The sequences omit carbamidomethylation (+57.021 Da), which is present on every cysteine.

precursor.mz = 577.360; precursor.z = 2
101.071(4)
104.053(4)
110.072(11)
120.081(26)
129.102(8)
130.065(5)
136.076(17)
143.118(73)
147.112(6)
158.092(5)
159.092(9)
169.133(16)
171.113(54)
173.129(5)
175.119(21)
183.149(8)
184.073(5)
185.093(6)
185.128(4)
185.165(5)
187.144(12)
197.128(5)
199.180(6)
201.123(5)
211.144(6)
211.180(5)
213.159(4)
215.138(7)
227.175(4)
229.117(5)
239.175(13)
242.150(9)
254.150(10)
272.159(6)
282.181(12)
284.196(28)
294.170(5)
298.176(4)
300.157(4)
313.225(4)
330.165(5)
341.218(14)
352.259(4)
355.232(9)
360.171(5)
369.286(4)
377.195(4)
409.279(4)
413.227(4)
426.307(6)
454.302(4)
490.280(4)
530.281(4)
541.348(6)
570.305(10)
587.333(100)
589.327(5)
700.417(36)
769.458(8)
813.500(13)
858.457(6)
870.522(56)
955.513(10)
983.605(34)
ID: AVLGLLPLAMR
Estimated confidence: 99%
Other contenders: -
Intensity explained: 66% | Source protein: Sulfate adenylyltransferase (cys-11, Q7SE75) | Protein positions: 256-266 | Organism: Neurospora crassa | Termini: one end was not made by the enzyme | Order taken from the database: A1-V2, A9-M10
Assigned peaks:
imm M 104.05
a2 143.12
y1-NH3 158.09
b2 171.11
y1 175.12
internal LP-CO 183.15
internal LA 185.13
internal VL-CO 185.17
internal LL-CO 199.18
internal LP 211.14
internal VL 213.16
internal LL 227.18
internal PLA 282.18
b3 284.20
y5²⁺ 294.17
a4 313.23
b4 341.22
y3-NH3 360.17
y3 377.20
a5 426.31
b5 454.30
y4 490.28
y5-NH3 570.31
y5 587.33
y6 700.42
y7 813.50
y8 870.52
y9 983.61

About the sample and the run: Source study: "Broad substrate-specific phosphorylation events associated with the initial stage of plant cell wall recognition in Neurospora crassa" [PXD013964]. Species of origin: Neurospora crassa. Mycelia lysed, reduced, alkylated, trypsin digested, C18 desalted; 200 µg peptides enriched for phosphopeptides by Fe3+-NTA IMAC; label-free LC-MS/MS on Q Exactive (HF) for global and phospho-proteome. The sample: strain: FGSC 2489; genotype: wild type; medium: Vogel's salts, pre-grown on 2% sucrose; treatment: glucomannodextrins; dose: 2 mM; time: 2 minute. Digested with trypsin.